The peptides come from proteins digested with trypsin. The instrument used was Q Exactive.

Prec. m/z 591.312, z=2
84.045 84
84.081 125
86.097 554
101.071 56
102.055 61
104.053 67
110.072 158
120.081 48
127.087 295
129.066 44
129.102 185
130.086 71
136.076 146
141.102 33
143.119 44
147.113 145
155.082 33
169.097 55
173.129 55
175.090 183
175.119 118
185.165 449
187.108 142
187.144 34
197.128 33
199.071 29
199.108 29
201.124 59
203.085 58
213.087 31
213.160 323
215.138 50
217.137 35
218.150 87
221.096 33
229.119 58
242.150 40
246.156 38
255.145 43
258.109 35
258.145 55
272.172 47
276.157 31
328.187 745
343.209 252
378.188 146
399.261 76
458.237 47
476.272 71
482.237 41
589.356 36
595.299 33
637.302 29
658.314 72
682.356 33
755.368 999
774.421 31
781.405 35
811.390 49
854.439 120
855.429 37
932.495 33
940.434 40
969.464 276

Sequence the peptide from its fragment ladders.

Neutral mass 1180.609 Da (precursor m/z 591.312, 2+).

y series, read from the C-terminus, beginning at water plus a proton (19.018):
y1 175.119: +156.101 = R
y2 272.172: +97.053 = P
y3 343.209: +71.037 = A
y4 458.237: +115.028 = D
y6 658.314: +200.077 = a gap (could be A + E, in either order)
y7 755.368: +97.054 = P
y8 854.439: +99.071 = V
y9 969.464: +115.025 = D
Gap from the last y ion to MH+: 212.15 = a gap (could be L/I + V, in either order)

Take a proton (1.007) as the start and read the b series from the N-terminus:
b2 213.160: +212.153 = a gap (could be L/I + V, in either order)
b3 328.187: +115.027 = D

Reading, N- to C-terminus: <212.153>DVP<200.077>DAPR (unresolved stretches are given as masses).

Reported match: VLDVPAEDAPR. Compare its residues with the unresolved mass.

212.153 Da is VL, whose residues add up to 212.152.
200.077 Da is AE, whose residues add up to 200.080.
Calculated mass 1180.609 Da; observed 1180.609 Da.

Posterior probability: 99%
Labelled peaks: y_1 +R 175.119 | y_2 +P 272.172 | y_3 +A 343.209 | y_4 +D 458.237 | y_6 +AE 658.314 | y_7 +P 755.368 | y_7 2+ 378.188 | y_8 +V 854.439 | y_9 +D 969.464 | b_2 +VL 213.160 | b_3 +D 328.187 | y_2-NH3 255.145 | a_2 185.165 | internal PA-CO 141.102 | internal PA 169.097 | internal VP 197.128 | internal LD-CO 201.124 | internal LD 229.119 | imm(E-H2O) 84.045 | imm(L/I) 86.097 | imm(E) 102.055